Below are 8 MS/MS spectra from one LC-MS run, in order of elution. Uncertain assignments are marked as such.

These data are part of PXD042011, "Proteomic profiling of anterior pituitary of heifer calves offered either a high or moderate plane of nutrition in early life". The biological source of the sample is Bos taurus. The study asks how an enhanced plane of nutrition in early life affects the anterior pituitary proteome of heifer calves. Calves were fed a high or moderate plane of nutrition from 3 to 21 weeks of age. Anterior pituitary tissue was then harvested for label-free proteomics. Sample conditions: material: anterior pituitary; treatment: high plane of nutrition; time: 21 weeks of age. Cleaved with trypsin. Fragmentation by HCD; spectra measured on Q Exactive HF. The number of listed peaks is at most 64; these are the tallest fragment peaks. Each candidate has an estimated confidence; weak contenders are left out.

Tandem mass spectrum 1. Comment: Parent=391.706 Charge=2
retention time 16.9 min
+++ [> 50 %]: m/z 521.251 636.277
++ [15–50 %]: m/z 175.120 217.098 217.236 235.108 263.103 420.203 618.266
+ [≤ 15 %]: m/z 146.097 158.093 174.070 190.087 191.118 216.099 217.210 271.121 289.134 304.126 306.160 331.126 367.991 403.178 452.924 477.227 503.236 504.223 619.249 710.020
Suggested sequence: FSKDTGK 85%; or something unlisted 15%
Mods: none
Bonds covered: 2 of 6
Organism: Bos taurus
Residues the ladder does not order: F1-S2, D4-K7
Peak annotations:
mz,ion
217.098,b2-H2O
235.108,b2
403.178,y4-NH3
420.203,y4

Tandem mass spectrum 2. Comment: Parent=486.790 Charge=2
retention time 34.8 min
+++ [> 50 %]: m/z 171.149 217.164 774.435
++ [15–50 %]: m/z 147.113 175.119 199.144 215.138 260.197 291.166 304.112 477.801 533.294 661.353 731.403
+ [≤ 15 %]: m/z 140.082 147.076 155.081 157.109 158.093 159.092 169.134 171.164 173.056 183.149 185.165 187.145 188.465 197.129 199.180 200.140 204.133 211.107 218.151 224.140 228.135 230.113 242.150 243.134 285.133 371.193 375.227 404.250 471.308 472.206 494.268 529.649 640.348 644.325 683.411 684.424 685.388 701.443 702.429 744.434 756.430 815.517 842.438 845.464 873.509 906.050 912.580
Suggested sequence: VVLQELSGK 99%
Mods: none
Bonds covered: 8 of 8
Organism: Bos taurus
Residues the ladder does not order: none
Peak annotations:
mz,ion
147.113,y1
171.149,a2
199.144,b2
204.133,y2
291.166,y3
371.193,internal LQE
404.250,y4
533.294,y5
644.325,y6-NH3
661.353,y6
756.430,y7-H2O
774.435,y7
873.509,y8

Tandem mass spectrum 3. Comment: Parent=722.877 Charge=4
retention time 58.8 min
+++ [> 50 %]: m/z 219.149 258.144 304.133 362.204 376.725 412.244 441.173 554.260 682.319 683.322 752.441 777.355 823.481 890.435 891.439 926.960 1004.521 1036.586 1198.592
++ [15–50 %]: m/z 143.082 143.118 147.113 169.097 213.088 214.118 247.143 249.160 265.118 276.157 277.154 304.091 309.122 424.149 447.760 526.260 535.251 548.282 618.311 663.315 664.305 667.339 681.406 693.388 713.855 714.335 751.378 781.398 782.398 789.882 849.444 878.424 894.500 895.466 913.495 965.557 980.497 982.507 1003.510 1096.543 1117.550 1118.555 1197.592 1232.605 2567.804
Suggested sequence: VRPGSALAAAAAPPEAVEPVRDVSWDEK 90%
Mods: none
Bonds covered: 10 of 27
Organism: Bos taurus
Residues the ladder does not order: V1-L7, P14-V23, S24-D26
Peak annotations:
mz,ion
147.113,y1
214.118,internal AAA
258.144,y2-H2O
276.157,y2
376.725,b8++
412.244,b9++
447.760,b10++
618.311,y16+++
664.305,y5
681.406,b7
752.441,b8
823.481,b9
878.424,y15++
926.960,y16++
965.557,b11
1036.586,b12

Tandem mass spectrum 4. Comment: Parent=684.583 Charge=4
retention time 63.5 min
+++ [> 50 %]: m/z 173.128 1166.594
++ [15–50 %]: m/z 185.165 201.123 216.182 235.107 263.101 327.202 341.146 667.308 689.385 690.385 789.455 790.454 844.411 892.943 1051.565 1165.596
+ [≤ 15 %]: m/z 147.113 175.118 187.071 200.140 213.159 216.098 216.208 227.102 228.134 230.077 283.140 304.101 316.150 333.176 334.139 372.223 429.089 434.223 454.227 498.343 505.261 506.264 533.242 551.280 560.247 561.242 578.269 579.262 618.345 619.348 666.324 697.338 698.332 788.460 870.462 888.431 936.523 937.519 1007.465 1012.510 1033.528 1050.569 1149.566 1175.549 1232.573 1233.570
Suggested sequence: GGPAGSMGPPAAPSSFRPEDELEHLTK 60%; or something unlisted 40%
Peak annotations:
mz,ion
147.113,y1
283.140,b4
505.261,y12+++
844.411,y14++
892.943,y15++
1012.510,y18++

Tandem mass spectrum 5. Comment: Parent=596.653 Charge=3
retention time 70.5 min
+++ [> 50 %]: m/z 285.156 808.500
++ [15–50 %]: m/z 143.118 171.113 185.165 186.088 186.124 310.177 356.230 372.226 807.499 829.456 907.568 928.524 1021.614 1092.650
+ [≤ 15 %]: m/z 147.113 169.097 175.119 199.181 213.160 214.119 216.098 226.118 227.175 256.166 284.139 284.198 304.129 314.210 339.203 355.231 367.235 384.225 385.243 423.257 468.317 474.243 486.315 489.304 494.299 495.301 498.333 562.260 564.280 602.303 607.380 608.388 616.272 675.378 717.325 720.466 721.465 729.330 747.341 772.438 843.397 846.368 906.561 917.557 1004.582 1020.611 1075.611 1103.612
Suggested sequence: QFASQANIVGPWIQTK 90%
Mods: none
Bonds covered: 8 of 15
Organism: Bos taurus
Residues the ladder does not order: Q1-Q5, A6-N7, I13-T15
Peak annotations:
mz,ion
147.113,y1
489.304,y4
562.260,b5
616.272,b6-NH3
675.378,y5
729.330,b7-H2O
747.341,b7
772.438,y6
829.456,y7
843.397,b8-NH3
928.524,y8
Likely also present: VANVSLLALYK [z=2] - b2 171.113, b3 285.156, y2 310.177, b4 384.225, y3 423.257, y4 494.299, y5 607.380, y6 720.466, y7 807.499, y8 906.561, y9 1020.611

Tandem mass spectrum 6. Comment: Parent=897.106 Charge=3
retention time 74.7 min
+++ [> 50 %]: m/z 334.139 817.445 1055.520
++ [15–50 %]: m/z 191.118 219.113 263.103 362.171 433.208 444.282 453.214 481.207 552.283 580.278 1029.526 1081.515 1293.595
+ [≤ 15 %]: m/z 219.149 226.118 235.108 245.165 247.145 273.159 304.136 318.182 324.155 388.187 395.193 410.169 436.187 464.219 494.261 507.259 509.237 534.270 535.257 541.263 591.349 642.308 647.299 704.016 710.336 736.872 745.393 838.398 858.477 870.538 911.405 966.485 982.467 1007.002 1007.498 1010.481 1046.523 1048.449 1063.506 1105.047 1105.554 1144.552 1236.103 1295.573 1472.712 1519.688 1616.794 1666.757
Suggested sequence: AFDFVPPEAVSEQKDPDPEFPTVK 90%
Mods: none
Bonds covered: 11 of 23
Organism: Bos taurus
Residues the ladder does not order: A1-F2, P7-V10, S11-K14, P16-D17, P18-E19, P21-K24
Peak annotations:
mz,ion
191.118,a2
219.113,b2
219.149,internal FV-CO
235.108,internal FD-CO
247.145,internal FV
263.103,internal FD
324.155,internal PPE
334.139,b3
362.171,internal DFV
395.193,internal PPEA
410.169,internal FDF
444.282,y4
453.214,a4
481.207,b4
494.261,internal PPEAV
509.237,internal FDFV
552.283,a5
580.278,b5
591.349,y5
817.445,y7
1007.002,y18++
1007.498,y18++ iso1
1029.526,y9
1046.523,y19-H2O++
1055.520,y19++
1105.047,y20++
1105.554,y20++ iso1
1144.552,y10
1236.103,y22++
1616.794,y14

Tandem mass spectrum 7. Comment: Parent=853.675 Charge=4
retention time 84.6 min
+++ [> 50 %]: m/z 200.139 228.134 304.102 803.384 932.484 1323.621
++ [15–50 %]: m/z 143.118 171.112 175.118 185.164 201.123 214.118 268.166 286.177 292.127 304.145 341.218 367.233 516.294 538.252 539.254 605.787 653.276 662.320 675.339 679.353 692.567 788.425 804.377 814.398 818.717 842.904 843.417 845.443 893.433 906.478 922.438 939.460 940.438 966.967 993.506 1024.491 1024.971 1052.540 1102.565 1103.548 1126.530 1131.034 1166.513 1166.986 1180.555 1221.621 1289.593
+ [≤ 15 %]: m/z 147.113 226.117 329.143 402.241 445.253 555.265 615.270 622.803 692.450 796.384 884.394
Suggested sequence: YQGYVGASLIVGGVDFTGPQLYSVHPHGSYSR 90%
Mods: none
Bonds covered: 14 of 31
Residues the ladder does not order: Y1-Q2, G3-L9, G12-V14, P19-L21, S23-V24, P26-S31
Peak annotations:
mz,ion
175.118,y1
214.118,internal VGG
228.134,internal VGA
292.127,b2
329.143,internal GGVD
555.265,y10-NH3++
803.384,y7
814.398,y14++
842.904,y15++
893.433,y16++
922.438,b9-NH3
939.460,b9
940.438,y8
966.967,y17++
1024.491,y18++
1052.540,b10
1126.530,y10
1131.034,y21++
1180.555,y22++
1289.593,y11
Likely also present: DLQEEVSNLYNNIR [z=2] - y5 679.353, y7 906.478, y8 993.506, y10 1221.621

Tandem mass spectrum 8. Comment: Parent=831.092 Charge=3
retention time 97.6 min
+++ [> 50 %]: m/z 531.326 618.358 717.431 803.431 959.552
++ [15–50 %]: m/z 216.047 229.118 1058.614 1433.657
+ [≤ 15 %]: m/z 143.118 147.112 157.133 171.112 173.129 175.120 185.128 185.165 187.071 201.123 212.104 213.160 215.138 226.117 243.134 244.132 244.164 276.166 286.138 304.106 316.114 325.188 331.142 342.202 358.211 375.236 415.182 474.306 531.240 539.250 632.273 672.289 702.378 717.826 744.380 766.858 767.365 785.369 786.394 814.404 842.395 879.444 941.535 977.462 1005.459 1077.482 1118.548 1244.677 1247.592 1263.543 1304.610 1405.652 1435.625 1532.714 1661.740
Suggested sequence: AVC(cam)GFHLGYLEGEVELVSGVVTR 99%
Mods: carbamidomethylation on C3
Bonds covered: 19 of 22
Organism: Bos taurus
Residues the ladder does not order: A1-V2, G4-H6
Peak annotations:
mz,ion
143.118,a2
171.112,b2
173.129,internal VT-CO
175.120,y1
185.165,internal LV-CO
187.071,internal EG
201.123,internal VT
213.160,internal LV
215.138,internal LE-CO
229.118,internal EV
243.134,internal LE
276.166,y2
286.138,internal GEV
316.114,internal EGE
331.142,b3
342.202,internal VEL
358.211,y3-NH3
375.236,y3
415.182,internal EGEV
474.306,y4
531.326,y5
618.358,y6
672.289,b6
717.431,y7
766.858,b14++
767.365,b7-H2O
785.369,b7
814.404,a8
842.395,b8
941.535,y9-H2O
959.552,y9
977.462,a9
1005.459,b9
1058.614,y10
1118.548,b10
1244.677,y12
1247.592,b11
1304.610,b12
1405.652,a13
1433.657,b13
1532.714,b14
1661.740,b15